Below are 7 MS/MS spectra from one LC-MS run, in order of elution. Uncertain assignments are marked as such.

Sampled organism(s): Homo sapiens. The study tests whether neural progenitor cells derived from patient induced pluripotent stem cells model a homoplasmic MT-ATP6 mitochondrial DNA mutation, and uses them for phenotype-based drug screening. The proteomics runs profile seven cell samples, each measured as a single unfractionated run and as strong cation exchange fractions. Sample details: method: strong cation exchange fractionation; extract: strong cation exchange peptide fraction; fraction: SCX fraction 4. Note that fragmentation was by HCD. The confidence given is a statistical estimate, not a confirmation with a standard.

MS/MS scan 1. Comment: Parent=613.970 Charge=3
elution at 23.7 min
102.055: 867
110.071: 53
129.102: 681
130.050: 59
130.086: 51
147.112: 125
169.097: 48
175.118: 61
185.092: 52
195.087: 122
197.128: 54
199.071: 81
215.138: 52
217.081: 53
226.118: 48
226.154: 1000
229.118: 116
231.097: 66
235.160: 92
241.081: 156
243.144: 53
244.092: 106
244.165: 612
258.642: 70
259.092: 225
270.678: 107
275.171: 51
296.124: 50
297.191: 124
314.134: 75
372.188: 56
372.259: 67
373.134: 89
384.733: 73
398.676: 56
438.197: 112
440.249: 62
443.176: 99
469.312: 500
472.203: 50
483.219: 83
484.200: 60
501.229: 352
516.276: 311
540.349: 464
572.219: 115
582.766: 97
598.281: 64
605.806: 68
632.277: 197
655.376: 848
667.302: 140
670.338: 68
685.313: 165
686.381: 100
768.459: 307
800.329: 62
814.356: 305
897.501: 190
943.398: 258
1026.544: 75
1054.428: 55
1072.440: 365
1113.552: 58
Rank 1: KNEEPSEEEIDAPKPK
ID confidence: 99%
Protein's organism: Homo sapiens
Order taken from the database: K1-N2
Fragment matches:
mz,ion
226.15,y2-H2O
102.06,E immonium
655.38,y6
129.10,y1-H2O
244.17,y2
469.31,y4
540.35,y5
1072.44,b9
501.23,b4
768.46,y7
814.36,b7
943.40,b8
259.09,int. EE
897.50,y8
685.31,b6
241.08,int. EE-H2O
667.30,b6-H2O
147.11,y1
297.19,int. APK
229.12,int. ID
572.22,int. PSEEE
270.68,y5^2
244.09,int. NE
443.18,int. EEPS
235.16,y4^2
373.13,int. NEE
483.22,b4-H2O
199.07,int. SE-H2O
314.13,int. EPS
1026.54,y9
384.73,y7^2
670.34,y12^2
372.26,y3
231.10,int. EE-CO
598.28,b5
440.25,y8-H2O^2
484.20,b4-NH3
372.19,b3
398.68,b7-H2O^2
1054.43,b9-H2O
243.14,b2
217.08,int. SE
185.09,int. PS
130.09,y1-NH3
296.12,int. EPS-H2O
472.20,b8^2
169.10,int. AP
226.12,b2-NH3

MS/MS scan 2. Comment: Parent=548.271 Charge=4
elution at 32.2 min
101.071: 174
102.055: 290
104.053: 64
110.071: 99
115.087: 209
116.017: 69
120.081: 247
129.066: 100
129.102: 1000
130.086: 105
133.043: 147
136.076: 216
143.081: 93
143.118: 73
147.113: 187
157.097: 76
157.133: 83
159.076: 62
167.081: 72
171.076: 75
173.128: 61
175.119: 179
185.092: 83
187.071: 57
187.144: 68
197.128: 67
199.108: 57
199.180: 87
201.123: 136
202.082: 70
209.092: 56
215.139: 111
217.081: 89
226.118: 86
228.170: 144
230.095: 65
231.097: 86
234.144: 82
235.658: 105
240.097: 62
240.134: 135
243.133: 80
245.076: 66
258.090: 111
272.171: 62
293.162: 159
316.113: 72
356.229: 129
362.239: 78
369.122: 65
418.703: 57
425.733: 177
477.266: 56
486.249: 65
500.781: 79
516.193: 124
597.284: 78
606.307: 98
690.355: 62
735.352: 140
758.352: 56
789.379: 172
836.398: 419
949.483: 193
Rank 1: VKQPC(cam)PSESDIITEEDKSK
ID confidence: 99%
Protein's organism: Homo sapiens
Order taken from the database: V1-K2, P4-C5, P6-I11
Fragment matches:
mz,ion
129.10,y1-H2O
836.40,y7
102.06,E immonium
949.48,y8
147.11,y1
101.07,Q immonium
789.38,y14^2
133.04,C(cam) immonium
228.17,b2
735.35,y6
356.23,b3
516.19,int. PSESD
130.09,y1-NH3
606.31,y5
234.14,y2
362.24,y3
418.70,y7^2
477.27,y4

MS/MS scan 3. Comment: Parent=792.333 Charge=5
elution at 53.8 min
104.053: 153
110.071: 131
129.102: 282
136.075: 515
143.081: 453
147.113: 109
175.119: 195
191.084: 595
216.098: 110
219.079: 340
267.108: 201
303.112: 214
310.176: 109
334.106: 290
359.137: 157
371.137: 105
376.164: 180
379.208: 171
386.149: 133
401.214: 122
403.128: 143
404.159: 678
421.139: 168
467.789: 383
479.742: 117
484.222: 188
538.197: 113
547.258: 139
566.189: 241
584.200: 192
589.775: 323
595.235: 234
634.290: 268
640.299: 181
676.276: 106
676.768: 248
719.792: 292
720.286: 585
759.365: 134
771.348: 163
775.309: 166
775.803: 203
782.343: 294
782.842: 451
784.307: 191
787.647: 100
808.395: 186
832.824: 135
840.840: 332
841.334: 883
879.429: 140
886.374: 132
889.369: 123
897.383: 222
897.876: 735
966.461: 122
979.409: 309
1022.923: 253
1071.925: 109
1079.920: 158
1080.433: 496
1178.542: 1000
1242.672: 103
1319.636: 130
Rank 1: MDRDYGHGSYGGQRSMDSYLNQSYGMDN(deam)HSGGGGGSR
ID confidence: 85%
Protein's organism: Homo sapiens
Order taken from the database: M1-M16, G25-D27, G31-S36
Fragment matches:
mz,ion
841.33,y17^2
897.88,y18^2
720.29,y15^2
136.08,Y immonium
1080.43,y21^2
219.08,a2
979.41,y19^2
334.11,int. SMD
634.29,y8
1022.92,y20^2
676.77,y14^2
595.24,y13^2
775.80,y16-NH3^2
175.12,y1
784.31,y16^2
421.14,int. SMDS
775.31,y16-H2O^2
771.35,y9
104.05,M immonium
547.26,y7
832.82,y17-NH3^2
386.15,b3-NH3
886.37,y10
110.07,H immonium
889.37,y18-NH3^2
216.10,int. QS
1071.93,y21-NH3^2

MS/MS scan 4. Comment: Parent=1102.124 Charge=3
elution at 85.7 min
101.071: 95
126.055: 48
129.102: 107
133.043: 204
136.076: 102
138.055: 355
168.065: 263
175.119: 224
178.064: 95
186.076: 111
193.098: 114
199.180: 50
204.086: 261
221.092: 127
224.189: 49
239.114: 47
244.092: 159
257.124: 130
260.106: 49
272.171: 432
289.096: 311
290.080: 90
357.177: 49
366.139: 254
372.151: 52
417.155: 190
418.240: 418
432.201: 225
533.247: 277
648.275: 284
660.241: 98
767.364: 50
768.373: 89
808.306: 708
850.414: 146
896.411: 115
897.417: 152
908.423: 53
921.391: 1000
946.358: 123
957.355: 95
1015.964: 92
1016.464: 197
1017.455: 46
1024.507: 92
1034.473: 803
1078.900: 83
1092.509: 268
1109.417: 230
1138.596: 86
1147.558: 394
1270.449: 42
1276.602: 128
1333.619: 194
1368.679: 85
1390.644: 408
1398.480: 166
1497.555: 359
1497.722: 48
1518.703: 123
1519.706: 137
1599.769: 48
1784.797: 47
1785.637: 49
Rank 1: GYETDHQDYC(cam)EVC(cam)QQGGEIILC(cam)DTC(cam)PR via the M+1 peak
ID confidence: 90%
Order taken from the database: G1-Y2, E3-D8, C10-E11, C13-Q14
Fragment matches:
mz,ion
921.39,y7
1034.47,y8
808.31,y6
272.17,y2
1390.64,y12
1147.56,y9
1497.56,b12
289.10,int. C(cam)Q
648.28,y5
533.25,y4
1109.42,b9
432.20,y3
175.12,y1
133.04,C(cam) immonium
1016.46,y8-H2O
1333.62,y11
417.16,int. C(cam)QQ
1398.48,b11
244.09,int. QD
1519.71,y13 M+1
257.12,int. QQ
1276.60,y10
221.09,b2
1518.70,y13
946.36,b8
193.10,a2
136.08,Y immonium
957.36,b15^2
101.07,Q immonium
290.08,int. C(cam)E
1078.90,b18^2
372.15,int. QGGE
357.18,int. GGEI
1785.64,b14
260.11,int. VC(cam)
1017.46,y8-NH3

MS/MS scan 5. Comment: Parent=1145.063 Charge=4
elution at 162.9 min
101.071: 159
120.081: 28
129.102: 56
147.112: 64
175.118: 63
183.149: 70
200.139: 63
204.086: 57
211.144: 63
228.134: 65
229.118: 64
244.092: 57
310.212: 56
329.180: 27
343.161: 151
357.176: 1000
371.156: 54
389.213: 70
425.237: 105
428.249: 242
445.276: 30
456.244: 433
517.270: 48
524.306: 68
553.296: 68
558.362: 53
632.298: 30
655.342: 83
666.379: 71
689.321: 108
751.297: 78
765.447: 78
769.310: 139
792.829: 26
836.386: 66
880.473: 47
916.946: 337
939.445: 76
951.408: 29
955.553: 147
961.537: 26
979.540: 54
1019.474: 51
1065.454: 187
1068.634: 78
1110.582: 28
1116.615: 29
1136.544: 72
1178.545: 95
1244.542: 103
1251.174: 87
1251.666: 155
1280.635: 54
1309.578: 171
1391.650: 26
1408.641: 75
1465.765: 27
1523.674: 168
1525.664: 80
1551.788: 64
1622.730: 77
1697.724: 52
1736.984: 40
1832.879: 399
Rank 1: (ac)-DGC(cam)ASRKGYEKTVIEINTPKIDQVPIVDVMINDFGDQNQK
ID confidence: 90%
Protein's organism: Homo sapiens
Order taken from the database: D1-V24, P25-I26, N38-Q39
Fragment matches:
mz,ion
357.18,int. EIN
456.24,int. IDQV
1832.88,y16
916.95,y16^2
1065.45,y9
1309.58,y11
1523.67,y13
101.07,Q immonium
343.16,int. DQV
689.32,y6
425.24,int. PIVD
1178.55,y10
655.34,int. PIVDVM
1622.73,y14
1408.64,y12
389.21,y3
524.31,int. PIVDV
836.39,y7
147.11,y1
129.10,y1-H2O
310.21,int. VPI
517.27,y4
632.30,y5
951.41,y8
120.08,F immonium
329.18,int. INT

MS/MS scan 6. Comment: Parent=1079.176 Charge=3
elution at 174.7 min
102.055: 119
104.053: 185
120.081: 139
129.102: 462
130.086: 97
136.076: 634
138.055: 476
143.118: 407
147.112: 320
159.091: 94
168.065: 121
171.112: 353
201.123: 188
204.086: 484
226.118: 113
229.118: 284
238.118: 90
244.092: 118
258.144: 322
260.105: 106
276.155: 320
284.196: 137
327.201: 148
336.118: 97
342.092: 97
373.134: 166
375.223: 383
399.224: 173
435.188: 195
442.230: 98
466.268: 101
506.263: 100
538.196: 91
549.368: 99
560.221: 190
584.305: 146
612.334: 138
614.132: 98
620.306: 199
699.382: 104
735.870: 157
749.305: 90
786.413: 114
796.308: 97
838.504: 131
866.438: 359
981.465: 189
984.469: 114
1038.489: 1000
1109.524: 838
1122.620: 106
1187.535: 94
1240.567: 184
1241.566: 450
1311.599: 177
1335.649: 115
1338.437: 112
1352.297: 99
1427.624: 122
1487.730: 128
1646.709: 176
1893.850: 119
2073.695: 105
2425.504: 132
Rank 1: GSLIVEKIMQ(deam)SSSEVGYDAMAGDFVNMVEK
ID confidence: 80%
Alternatives: GSLIVEKIMQSSSEVGYDAMAGDFVNMVEK via the M+1 peak (confidence 10%)
Protein's organism: Homo sapiens
Fragment matches, assuming the first:
mz,ion
1038.49,y9
1109.52,y10
136.08,Y immonium
129.10,y1-H2O
375.22,y3
866.44,y7
258.14,b3
147.11,y1
276.16,y2
229.12,int. VE
620.31,y5
435.19,int. VGYD
981.47,y8
201.12,int. SL
104.05,M immonium
1240.57,y11
1311.60,y12
1646.71,y15
120.08,F immonium
102.06,E immonium
244.09,int. AGD
260.11,int. MAG
506.26,y4
336.12,int. GYD
130.09,y1-NH3

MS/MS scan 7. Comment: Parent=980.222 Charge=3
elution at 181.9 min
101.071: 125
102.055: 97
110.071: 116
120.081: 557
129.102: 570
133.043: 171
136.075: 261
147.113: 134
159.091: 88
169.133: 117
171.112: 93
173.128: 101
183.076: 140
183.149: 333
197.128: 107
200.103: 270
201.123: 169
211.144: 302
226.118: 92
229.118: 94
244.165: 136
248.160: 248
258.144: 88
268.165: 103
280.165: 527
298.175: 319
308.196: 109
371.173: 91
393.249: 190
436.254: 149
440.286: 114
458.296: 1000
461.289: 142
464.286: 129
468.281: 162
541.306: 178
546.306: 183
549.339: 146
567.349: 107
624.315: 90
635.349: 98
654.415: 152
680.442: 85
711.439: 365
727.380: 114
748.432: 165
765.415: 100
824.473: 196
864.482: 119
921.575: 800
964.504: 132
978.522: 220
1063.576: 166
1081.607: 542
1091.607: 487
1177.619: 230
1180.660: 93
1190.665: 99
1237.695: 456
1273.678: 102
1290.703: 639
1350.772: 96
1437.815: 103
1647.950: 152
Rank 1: AQPPLQLSEVNIPLSLGVC(cam)PLGPVPLTK via the M+1 peak
ID confidence: 90%
Protein's organism: Homo sapiens
Order taken from the database: A1-Q2, P3-Q6, S8-E9, P13-L14, G17-V18, P20-L21, P23-V24, P25-L26
Fragment matches:
mz,ion
458.30,y4
921.58,y9
1290.70,b12
129.10,y1-H2O
1081.61,y10
280.17,int. PLS-H2O
1237.70,y12
711.44,y7
183.15,int. PL-CO
298.18,int. PLS
211.14,int. PL
200.10,b2
248.16,y2
1177.62,b11
824.47,y16^2
541.31,y10^2
133.04,C(cam) immonium
201.12,int. LS
1063.58,b10
748.43,b7
468.28,int. PLSLG
654.42,y6
1647.95,y16
436.25,int. QPPL
549.34,int. PPLQL
461.29,y9^2
183.08,b2-NH3
147.11,y1
964.50,b9
464.29,int. PLGPV
101.07,Q immonium
169.13,int. PV-CO
440.29,y4-H2O
308.20,int. PPL
567.35,int. PLSLGV
197.13,int. PV
268.17,int. PLG
1437.82,y14
1273.68,b12-NH3
173.13,int. LS-CO
635.35,b6
102.06,E immonium
1350.77,y13
229.12,int. EV
171.11,int. LG
226.12,int. QP
371.17,int. C(cam)PL
258.14,int. SLG